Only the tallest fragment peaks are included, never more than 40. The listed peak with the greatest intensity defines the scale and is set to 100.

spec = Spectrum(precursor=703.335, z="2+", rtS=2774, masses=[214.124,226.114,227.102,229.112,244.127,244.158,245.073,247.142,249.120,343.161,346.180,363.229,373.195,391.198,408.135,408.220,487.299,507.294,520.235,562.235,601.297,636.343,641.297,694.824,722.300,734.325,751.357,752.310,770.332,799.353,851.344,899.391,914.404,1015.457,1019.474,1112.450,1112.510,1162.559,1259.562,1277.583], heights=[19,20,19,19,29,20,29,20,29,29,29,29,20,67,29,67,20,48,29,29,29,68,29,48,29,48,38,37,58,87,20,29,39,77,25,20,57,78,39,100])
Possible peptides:
1. KDFTYDEVNFK - high
Calculated mass: 1404.6561 Da | Intensity explained: 60% | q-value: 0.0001 | Residues the ladder does not order: T4-Y5
Ions assigned: 1277.583 -> y10+, 1162.559 -> y9+, 1015.457 -> y8+, 636.343 -> y5+, 408.220 -> y3+, 391.198 -> b3+, 770.332 -> b6+, 1112.510 -> b9+, 694.824 -> p-NH3++, 507.294 -> y4+, 734.325 -> y6-NH3+, 1259.562 -> b10+, 751.357 -> y6+, 752.310 -> b6-H2O+, 244.127 -> b2+, 343.161 -> internal EVN, 899.391 -> b7+, 227.102 -> b2-NH3+

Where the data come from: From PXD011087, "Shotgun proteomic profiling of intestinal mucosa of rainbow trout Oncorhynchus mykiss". Species of origin: Oncorhynchus mykiss. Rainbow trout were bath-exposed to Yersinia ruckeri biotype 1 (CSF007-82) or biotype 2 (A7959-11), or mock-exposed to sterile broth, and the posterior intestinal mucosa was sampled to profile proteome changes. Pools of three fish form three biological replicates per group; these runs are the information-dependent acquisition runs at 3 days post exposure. Posterior intestinal mucosa scraped, pooled from 3 fish, lysed in urea/thiourea/CHAPS buffer, FASP digestion with trypsin/Lys-C, iRT peptides spiked; microflow C18 LC on TripleTOF 5600+, information-dependent acquisition (Top-40) for library, SWATH for quantification. Conditions of this sample: material: posterior intestinal mucosa; treatment: Yersinia ruckeri biotype 1 (CSF007-82) bath exposure; time: 3 days post exposure; extract: FASP tryptic digest. Protein digestion was performed with trypsin. MS instrument: TripleTOF 5600.